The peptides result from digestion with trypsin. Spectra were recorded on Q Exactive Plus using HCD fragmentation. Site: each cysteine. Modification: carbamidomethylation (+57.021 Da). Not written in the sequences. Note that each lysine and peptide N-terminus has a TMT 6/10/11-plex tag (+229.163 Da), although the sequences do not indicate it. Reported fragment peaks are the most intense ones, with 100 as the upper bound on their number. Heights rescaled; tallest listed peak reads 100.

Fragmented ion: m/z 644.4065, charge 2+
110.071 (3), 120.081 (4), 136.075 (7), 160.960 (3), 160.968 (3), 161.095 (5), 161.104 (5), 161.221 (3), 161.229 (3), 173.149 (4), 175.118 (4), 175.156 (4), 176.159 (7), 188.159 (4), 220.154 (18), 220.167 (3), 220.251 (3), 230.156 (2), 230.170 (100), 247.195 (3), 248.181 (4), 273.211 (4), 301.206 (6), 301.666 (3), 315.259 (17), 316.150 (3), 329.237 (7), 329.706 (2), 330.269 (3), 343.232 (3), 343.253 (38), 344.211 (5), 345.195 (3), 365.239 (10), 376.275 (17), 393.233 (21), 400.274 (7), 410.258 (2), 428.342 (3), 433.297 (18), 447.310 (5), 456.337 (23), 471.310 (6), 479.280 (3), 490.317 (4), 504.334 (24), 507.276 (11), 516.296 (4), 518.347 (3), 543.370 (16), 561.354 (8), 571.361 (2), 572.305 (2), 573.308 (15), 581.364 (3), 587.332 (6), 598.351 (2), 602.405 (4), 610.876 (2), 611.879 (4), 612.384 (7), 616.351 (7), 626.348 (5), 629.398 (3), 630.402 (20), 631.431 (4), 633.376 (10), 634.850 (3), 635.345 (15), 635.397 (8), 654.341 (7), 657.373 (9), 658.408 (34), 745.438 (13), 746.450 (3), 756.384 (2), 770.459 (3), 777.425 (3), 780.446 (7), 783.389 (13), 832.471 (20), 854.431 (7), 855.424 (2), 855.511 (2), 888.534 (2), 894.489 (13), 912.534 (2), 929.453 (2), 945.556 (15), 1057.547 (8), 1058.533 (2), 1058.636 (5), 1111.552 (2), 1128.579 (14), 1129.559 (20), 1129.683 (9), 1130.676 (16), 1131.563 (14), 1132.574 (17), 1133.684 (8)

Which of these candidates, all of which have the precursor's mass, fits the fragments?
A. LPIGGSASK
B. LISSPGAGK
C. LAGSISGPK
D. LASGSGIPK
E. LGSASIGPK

B.

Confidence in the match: 0.99
Annotated peaks: 230.170 cleaved tag, 315.259 a1, 329.706 y5²⁺, 343.253 b1, 376.275 y1, 428.342 a2, 433.297 y2, 456.337 b2, 504.334 y3, 543.370 b3, 561.354 y4, 602.405 a4, 630.402 b4, 635.397 prec-H2O²⁺, 658.408 y5, 745.438 y6, 832.471 y7, 855.511 b7, 912.534 b8, 945.556 y8